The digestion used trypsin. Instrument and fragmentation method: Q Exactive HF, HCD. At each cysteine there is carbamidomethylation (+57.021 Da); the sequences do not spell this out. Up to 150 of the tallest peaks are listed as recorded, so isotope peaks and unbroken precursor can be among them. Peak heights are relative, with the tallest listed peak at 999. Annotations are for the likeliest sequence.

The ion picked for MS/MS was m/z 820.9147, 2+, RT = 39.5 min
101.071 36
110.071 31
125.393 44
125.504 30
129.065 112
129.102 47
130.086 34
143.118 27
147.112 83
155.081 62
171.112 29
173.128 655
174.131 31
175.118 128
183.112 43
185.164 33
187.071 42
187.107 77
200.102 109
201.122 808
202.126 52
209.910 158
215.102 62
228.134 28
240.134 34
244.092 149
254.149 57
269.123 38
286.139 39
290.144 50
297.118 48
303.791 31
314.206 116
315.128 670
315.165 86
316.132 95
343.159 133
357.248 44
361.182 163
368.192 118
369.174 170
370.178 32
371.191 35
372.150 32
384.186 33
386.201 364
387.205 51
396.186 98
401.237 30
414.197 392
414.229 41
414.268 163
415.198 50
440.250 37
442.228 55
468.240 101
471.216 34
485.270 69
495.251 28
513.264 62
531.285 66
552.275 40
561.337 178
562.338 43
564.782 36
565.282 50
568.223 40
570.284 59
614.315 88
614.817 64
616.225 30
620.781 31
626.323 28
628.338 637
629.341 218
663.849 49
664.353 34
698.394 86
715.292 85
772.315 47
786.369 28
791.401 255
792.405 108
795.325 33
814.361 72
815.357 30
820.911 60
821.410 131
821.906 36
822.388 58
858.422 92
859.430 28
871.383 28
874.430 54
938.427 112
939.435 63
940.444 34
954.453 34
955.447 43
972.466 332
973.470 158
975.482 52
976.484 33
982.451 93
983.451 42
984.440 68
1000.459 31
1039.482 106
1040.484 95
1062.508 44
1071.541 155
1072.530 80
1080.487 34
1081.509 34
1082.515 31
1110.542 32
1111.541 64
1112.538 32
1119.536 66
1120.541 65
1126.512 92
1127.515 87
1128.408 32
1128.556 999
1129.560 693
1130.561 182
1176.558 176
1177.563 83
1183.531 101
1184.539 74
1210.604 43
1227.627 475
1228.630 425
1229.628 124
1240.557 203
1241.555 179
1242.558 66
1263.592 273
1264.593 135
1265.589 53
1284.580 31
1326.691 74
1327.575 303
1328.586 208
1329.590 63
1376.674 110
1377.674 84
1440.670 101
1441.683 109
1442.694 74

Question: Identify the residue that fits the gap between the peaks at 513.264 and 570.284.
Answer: The match is glycine (G): gap 57.020, residue mass 57.021.

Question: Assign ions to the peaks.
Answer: y1 at 147.112, y3 at 357.248, y4 at 414.268, y5 at 561.337, y6 at 698.394, y7 at 858.422, y8 at 972.466, y9 at 1071.541, y10 at 1128.556, y10^2+ at 564.782, y11 at 1227.627, y11^2+ at 614.315, y12 at 1326.691, y12^2+ at 663.849, b2 at 129.065, b3 at 200.102, b4 at 315.128, b5 at 414.197, b6 at 513.264, b7 at 570.284, b11 at 1080.487, b13 at 1284.580, y1-18 at 129.102, y1-17 at 130.086, y8-17 at 955.447, y11-17 at 1210.604, b4-18 at 297.118, b5-18 at 396.186, b6-18 at 495.251, b7-18 at 552.275, a2 at 101.071, a5 at 386.201, a6 at 485.270, precursor^2+ at 820.911, int(GAD) at 244.092, int(ADV) at 286.139, int(GADV) at 343.159, int(DVVG) at 371.191, imm H at 110.071, b4 13C at 316.132, a5 13C at 387.205, b5 13C at 415.198, y5 13C at 562.338, y10^2+ 13C at 565.282, y11^2+ 13C at 614.817, y12^2+ 13C at 664.353, y7 13C at 859.430, y8 13C at 973.470, y10 13C at 1129.560, y10 13C2 at 1130.561, y11 13C at 1228.630, y11 13C2 at 1229.628

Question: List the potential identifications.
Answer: AGADVVGVNCHFGPIK
Confidence: 0.99